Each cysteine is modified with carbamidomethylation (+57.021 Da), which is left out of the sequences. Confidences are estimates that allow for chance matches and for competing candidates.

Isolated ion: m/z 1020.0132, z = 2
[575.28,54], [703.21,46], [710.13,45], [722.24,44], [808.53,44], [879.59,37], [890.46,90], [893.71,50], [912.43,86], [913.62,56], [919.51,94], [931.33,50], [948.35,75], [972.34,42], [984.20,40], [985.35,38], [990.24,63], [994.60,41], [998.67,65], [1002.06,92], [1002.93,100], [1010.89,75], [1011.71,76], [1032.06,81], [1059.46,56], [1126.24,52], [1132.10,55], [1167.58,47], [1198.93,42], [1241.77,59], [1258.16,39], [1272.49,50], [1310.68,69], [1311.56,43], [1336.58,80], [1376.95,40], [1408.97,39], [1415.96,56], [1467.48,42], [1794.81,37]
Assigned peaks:
y16++: 912.43
prec-H2O++: 1010.89
y11: 1310.68
y8: 998.67
y5: 575.28
y6: 722.24
y11 M+1: 1311.56
Possible peptides: {"QSPVSMVALQEFFEAEKV": "90%"}
PTMs: none
Calculated mass: 2038.0081 Da
Mass error: +1.8 ppm
Intensity explained: 19%
Backbone bonds with an ion: 5 of 17
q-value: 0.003
Neutral mass: 2038.012 Da

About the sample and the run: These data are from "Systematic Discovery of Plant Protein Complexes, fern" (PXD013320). The sample was sourced from Ceratopteris richardii. Sample conditions: run type: fraction series; material: frond extract; extract: native extract, size exclusion chromatography. The protease used was trypsin. Source instrument: Orbitrap Fusion. Fragments were measured at unit resolution, so match them within 0.5 m/z.